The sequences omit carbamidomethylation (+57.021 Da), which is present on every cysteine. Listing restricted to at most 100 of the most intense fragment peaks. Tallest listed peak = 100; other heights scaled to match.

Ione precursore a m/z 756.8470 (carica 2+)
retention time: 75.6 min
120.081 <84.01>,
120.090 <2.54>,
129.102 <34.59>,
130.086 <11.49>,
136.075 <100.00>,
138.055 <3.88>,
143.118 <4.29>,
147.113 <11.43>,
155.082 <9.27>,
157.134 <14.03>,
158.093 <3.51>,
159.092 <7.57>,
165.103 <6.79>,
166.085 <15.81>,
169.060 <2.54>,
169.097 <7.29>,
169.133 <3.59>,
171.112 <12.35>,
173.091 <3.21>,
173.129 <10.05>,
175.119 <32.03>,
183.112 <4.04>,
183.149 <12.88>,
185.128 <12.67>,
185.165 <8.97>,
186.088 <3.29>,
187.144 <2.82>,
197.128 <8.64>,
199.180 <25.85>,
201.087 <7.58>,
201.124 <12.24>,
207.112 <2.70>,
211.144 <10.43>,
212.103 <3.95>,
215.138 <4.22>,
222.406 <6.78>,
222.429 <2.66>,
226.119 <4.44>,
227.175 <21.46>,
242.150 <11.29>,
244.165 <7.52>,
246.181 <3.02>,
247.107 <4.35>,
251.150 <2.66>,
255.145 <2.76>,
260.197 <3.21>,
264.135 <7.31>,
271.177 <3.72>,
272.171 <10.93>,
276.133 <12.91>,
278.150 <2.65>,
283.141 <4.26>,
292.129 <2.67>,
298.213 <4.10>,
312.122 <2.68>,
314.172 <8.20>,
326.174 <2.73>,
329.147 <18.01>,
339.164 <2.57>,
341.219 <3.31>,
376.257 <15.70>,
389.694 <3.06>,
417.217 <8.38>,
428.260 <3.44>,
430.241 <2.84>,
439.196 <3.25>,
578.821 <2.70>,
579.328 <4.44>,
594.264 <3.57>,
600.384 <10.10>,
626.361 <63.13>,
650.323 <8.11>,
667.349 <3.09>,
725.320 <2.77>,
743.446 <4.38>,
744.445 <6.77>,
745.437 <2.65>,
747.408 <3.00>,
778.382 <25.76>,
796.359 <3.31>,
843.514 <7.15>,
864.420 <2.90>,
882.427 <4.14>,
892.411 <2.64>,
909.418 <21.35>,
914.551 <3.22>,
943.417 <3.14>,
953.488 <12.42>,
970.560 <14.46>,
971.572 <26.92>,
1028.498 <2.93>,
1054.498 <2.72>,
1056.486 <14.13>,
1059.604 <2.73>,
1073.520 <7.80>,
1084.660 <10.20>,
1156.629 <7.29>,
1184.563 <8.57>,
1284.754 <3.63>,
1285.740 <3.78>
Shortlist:
1. IAVDHNQMFQYF | 99%
Theoretical neutral mass: 1511.6867 Da
Cleavages seen: 7 of 11
Order taken from the database: I1-A2, V3-N6
Fragment ions:
Imm-F: 120.081
Imm-Y: 136.075
a2+: 157.134
y1+: 166.085
b2+: 185.128
y2+: 329.147
b7++: 389.694
y3-H2O+: 439.196
b6+: 650.323
b7+: 778.382
b8+: 909.418
a9+: 1028.498
b9+: 1056.486
b10+: 1184.563

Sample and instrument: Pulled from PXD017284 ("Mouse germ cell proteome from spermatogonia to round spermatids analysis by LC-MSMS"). Species: Mus musculus. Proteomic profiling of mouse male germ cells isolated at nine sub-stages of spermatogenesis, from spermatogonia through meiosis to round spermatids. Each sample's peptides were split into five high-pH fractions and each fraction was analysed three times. The sample: material: male germ cells; fraction: fraction 5. Protease used: trypsin. Which instrument and fragmentation? Q Exactive HF and HCD.